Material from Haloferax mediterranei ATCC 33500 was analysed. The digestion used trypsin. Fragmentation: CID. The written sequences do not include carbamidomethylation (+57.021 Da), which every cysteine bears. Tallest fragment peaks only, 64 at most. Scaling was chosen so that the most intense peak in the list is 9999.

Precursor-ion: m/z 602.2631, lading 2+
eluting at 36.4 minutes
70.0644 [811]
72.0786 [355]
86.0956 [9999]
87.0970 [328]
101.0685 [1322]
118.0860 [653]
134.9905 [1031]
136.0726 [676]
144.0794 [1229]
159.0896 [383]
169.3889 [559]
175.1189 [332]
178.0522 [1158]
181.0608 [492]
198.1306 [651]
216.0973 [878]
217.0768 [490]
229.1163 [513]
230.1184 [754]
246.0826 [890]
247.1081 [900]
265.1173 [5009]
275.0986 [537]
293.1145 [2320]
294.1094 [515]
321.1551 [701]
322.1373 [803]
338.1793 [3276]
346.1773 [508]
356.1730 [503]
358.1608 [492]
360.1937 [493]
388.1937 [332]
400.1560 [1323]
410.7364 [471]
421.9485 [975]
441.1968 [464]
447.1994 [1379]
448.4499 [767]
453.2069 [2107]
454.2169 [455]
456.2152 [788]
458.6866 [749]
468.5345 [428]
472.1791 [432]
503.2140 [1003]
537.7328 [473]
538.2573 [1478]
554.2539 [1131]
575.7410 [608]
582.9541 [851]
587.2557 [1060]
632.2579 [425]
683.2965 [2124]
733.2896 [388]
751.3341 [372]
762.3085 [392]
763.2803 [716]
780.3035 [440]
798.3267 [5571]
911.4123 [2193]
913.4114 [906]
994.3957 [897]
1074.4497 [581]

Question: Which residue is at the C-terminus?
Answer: Arginine, symbol R.

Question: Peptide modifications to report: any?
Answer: No, none.

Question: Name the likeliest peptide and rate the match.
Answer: EYLDETDYR
Posterior probability: 99%

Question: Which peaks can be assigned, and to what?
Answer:
86.0956,imm(L/I)
175.1189,y1
229.1163,int LD
265.1173,a2
275.0986,b2-H2O
293.1145,b2
321.1551,y2-NH3
338.1793,y2
358.1608,int LDE
388.1937,b3-H2O
447.1994,y7-H2O 2+
453.2069,y3
456.2152,y7 2+
503.2140,b4-H2O
537.7328,y8 2+
554.2539,y4
632.2579,b5-H2O
683.2965,y5
733.2896,b6-H2O
780.3035,y6-H2O
798.3267,y6
911.4123,y7

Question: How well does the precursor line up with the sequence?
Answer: m/z calculated: 602.2619. Resulting error: +2.1 ppm.